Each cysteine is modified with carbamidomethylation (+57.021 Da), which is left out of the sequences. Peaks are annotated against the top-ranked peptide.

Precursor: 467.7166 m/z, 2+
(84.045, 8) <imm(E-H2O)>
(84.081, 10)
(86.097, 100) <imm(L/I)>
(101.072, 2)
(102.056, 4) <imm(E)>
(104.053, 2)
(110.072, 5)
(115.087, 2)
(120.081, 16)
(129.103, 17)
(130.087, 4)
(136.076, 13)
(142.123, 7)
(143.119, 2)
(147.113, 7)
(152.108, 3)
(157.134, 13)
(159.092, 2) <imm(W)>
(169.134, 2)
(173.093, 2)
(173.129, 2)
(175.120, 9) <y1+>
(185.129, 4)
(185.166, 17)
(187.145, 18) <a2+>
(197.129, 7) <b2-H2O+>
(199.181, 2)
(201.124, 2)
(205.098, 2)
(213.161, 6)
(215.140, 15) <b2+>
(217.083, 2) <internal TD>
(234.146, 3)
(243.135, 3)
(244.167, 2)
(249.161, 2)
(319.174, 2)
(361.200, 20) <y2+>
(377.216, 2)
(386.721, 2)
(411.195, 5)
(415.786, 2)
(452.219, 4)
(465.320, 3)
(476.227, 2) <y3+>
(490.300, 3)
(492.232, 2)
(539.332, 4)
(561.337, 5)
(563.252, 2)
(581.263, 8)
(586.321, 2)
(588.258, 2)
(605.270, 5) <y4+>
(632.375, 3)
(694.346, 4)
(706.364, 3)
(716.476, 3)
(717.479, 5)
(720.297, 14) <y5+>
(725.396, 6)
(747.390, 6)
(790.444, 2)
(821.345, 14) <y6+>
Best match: ITDEDWR
Confidence in the match: 0.98
Next best: none close
Elemental formula: C40H59N11O15
Mass error: -0.6 ppm
Explained intensity: 48%
Bonds covered: 6 of 6
Order taken from the database: none

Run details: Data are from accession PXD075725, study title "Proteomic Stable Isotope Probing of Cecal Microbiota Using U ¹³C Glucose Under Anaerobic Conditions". Experimental condition: organism: mouse cecal microbiota; treatment: 100% U-13C glucose labelling; medium: deoxygenated M9 medium with 0.3 g/L sodium thioglycolate; setting: anaerobic incubation. Proteins were digested with trypsin. Peptides were fragmented with HCD and the spectra were recorded on Orbitrap Fusion Lumos.